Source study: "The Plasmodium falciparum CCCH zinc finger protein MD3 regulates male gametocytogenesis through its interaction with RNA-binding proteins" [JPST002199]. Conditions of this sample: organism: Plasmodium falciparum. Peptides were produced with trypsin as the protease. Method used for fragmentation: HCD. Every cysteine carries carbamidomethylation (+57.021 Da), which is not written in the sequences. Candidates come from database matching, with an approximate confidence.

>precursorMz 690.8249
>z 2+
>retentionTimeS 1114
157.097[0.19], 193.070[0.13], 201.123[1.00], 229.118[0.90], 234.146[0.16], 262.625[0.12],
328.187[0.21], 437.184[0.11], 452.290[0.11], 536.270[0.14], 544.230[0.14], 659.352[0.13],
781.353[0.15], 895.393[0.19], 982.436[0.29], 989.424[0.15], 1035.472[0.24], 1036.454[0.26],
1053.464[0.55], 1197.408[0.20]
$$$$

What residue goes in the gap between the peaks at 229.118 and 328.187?
It works out to 99.069, which fits valine (V) (residue mass 99.068).

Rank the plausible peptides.
DIVASNNMSNTSK
Probability: 99%
Could also be: nothing close

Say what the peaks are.
201.123 = a2 | 229.118 = b2 | 234.146 = y2 | 328.187 = b3 | 536.270 = y5 | 781.353 = y7 | 895.393 = y8 | 982.436 = y9 | 1036.454 = y10-NH3 | 1053.464 = y10

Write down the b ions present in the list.
b2 and b3.